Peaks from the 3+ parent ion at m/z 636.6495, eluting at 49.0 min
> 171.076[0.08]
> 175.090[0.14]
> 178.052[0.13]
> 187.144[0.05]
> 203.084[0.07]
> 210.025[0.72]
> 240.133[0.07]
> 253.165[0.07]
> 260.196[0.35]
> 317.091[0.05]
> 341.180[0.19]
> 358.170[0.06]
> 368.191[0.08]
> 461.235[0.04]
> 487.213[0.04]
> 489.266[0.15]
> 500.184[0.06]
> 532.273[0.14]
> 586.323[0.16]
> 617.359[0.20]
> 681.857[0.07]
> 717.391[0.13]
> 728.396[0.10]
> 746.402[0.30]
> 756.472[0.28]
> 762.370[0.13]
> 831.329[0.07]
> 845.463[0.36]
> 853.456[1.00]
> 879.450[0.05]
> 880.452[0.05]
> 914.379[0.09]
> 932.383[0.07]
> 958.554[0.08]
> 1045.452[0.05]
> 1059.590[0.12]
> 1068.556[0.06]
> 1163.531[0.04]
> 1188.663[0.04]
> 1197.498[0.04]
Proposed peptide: QSAVC[+57.0215]SSETLVEKNDLK
Confidence: 0.99
Modified residues: carbamidomethylation on C5 | Calculated monoisotopic mass: 1906.9306 Da | Precursor mass error: -2.1 ppm | Share of listed intensity explained: 33% | Cleavages seen: 7 of 16 | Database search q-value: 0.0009 | Specificity: one end was not made by the enzyme | Order not fixed by the main ion series: Q1-C5, S6-T9, N14-D15, L16-K17
Identified fragments:
260.196 y(2)
358.170 internal KND
368.191 b(4)-H2O
487.213 internal EKND
489.266 y(4)
617.359 y(5)
681.857 y(12) 2+
728.396 y(6)-H2O
746.402 y(6)
831.329 b(8)-H2O
845.463 y(7)
932.383 b(9)-H2O
958.554 y(8)
1045.452 b(10)-H2O

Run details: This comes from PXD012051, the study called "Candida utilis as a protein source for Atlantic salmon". Derived from Salmo salar. Recorded for this sample: material: blood plasma. Enzyme used for proteolysis: trypsin. The instrument was Q Exactive.